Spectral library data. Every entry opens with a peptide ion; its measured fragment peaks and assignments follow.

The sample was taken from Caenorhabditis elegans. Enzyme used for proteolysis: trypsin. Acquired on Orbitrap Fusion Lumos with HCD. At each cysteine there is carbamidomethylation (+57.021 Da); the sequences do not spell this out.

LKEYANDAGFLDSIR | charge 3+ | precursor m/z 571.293
```
* mz:114.496; i:4
* mz:118.123; i:5
* mz:120.081; i:27; ion:imm(F)
* mz:126.676; i:4
* mz:129.103; i:17
* mz:136.076; i:16; ion:imm(Y)
* mz:147.113; i:5
* mz:166.799; i:5
* mz:169.133; i:5
* mz:173.129; i:6; ion:internal-SI-CO
* mz:175.120; i:14; ion:y1
* mz:177.103; i:8
* mz:178.246; i:19
* mz:185.166; i:9
* mz:187.107; i:6
* mz:199.181; i:61
* mz:201.122; i:6; ion:internal-SI
* mz:207.113; i:7
* mz:227.176; i:18
* mz:233.163; i:5
* mz:329.862; i:6
* mz:375.238; i:32; ion:y3
* mz:395.549; i:6
* mz:417.707; i:6; ion:b7++
* mz:490.266; i:82; ion:y4
* mz:565.288; i:10; ion:precursor-H2O+++
* mz:603.351; i:68; ion:y5
* mz:608.258; i:5
* mz:655.307; i:6
* mz:661.001; i:6
* mz:688.293; i:7
* mz:693.294; i:9
* mz:698.356; i:8
* mz:741.803; i:14
* mz:743.294; i:8
* mz:750.416; i:20; ion:y6
* mz:750.806; i:19
* mz:785.384; i:9
* mz:791.893; i:7
* mz:792.834; i:7
* mz:798.345; i:16
* mz:798.492; i:8
* mz:807.440; i:85; ion:y7
* mz:807.852; i:17
* mz:821.395; i:8
* mz:834.403; i:23; ion:b7
* mz:870.935; i:8
* mz:913.503; i:21
* mz:914.506; i:100
* mz:927.474; i:11
* mz:962.454; i:16; ion:b9
* mz:1109.512; i:7
```
Match confidence: secure

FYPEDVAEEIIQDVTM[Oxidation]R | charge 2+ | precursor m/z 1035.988
```
* mz:114.097; i:7
* mz:120.081; i:20; ion:imm(F)
* mz:129.102; i:11
* mz:136.076; i:18; ion:imm(Y)
* mz:153.598; i:9
* mz:170.424; i:8
* mz:175.119; i:15; ion:y1
* mz:178.246; i:44
* mz:179.538; i:9
* mz:185.090; i:10
* mz:189.735; i:10
* mz:192.220; i:10
* mz:199.109; i:13
* mz:213.165; i:10
* mz:227.103; i:18
* mz:283.145; i:22; ion:a2
* mz:311.142; i:11; ion:b2
* mz:330.127; i:11
* mz:342.132; i:100; ion:internal-PED
* mz:413.207; i:36
* mz:416.182; i:10
* mz:417.379; i:10
* mz:423.204; i:19; ion:y3
* mz:441.202; i:42; ion:internal-PEDV
* mz:458.272; i:11; ion:y4-CH4SO
* mz:512.236; i:22; ion:internal-PEDVA
* mz:637.303; i:28; ion:y5
* mz:641.282; i:14; ion:internal-PEDVAE
* mz:670.351; i:11
* mz:701.355; i:29; ion:y12-H2O++
* mz:765.366; i:27; ion:y6
* mz:770.326; i:21
* mz:814.439; i:30; ion:y7-CH4SO
* mz:848.074; i:12
* mz:878.435; i:44; ion:y7
* mz:880.922; i:13; ion:y15++
* mz:883.408; i:16
* mz:905.471; i:13
* mz:927.536; i:30
* mz:991.524; i:31; ion:y8
* mz:1014.466; i:12
* mz:1056.584; i:28
* mz:1120.568; i:25; ion:y9
* mz:1124.570; i:13
* mz:1185.615; i:55; ion:y10-CH4SO
* mz:1249.613; i:58; ion:y10
* mz:1256.656; i:99; ion:y11-CH4SO
* mz:1320.653; i:77; ion:y11
* mz:1355.705; i:22
* mz:1470.741; i:19; ion:y13-CH4SO
* mz:1534.759; i:16; ion:y13
* mz:1696.838; i:26; ion:y15-CH4SO
* mz:1760.817; i:20; ion:y15
```
Match confidence: secure